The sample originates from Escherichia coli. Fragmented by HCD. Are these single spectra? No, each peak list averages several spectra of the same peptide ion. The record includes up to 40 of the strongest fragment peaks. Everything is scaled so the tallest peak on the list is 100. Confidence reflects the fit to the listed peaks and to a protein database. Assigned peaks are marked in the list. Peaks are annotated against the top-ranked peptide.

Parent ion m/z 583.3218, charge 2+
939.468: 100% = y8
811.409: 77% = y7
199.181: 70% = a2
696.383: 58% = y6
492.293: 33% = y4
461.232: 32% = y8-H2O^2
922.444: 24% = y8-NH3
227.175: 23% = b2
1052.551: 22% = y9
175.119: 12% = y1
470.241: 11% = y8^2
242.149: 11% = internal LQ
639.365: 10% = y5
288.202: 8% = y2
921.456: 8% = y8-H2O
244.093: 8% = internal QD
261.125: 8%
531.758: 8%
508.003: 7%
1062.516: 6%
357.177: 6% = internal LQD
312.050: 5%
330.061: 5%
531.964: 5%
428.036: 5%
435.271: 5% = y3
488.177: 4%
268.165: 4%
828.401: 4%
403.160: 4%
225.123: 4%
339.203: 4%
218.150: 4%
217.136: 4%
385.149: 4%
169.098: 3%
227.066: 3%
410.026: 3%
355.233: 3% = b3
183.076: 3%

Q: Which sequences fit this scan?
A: ILQDGFGFLR
P(correct): 99%

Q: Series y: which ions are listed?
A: y1, y2, y3, y4, y5, y6, y7, y8 and y9.

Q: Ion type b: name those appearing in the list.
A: b2 and b3.